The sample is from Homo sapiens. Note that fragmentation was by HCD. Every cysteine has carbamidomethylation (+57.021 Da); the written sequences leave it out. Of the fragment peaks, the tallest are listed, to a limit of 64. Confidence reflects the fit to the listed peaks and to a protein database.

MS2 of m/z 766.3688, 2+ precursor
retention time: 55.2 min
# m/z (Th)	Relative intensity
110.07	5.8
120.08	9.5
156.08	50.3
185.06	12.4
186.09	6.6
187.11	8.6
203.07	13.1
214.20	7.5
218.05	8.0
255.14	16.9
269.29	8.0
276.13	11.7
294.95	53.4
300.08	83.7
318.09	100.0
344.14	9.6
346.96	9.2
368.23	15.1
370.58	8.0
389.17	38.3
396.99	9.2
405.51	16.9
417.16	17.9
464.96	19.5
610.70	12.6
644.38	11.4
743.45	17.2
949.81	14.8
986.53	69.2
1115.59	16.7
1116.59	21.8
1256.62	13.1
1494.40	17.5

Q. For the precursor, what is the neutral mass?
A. By the relation M = (m/z − 1.00728) × 2, M is 1530.723 Da.

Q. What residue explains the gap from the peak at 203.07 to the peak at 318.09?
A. The gap comes to 115.02. The residue that fits is aspartate (D), residue mass 115.03.

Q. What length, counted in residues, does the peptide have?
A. The peptide is 14 residues long.

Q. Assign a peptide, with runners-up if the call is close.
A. {"DSDVEGGEVLYLVH": "confident"}

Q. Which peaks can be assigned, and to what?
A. 156.08 y1, 255.14 y2, 368.23 y3, 644.38 y5, 743.45 y6, 986.53 y9, 1115.59 y10, 203.07 b2, 318.09 b3, 417.16 b4, 185.06 b2-H2O, 300.08 b3-H2O, 389.17 a4, 110.07 immonium H, 1116.59 y10 M+1

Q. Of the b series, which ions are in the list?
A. b2, b3 and b4.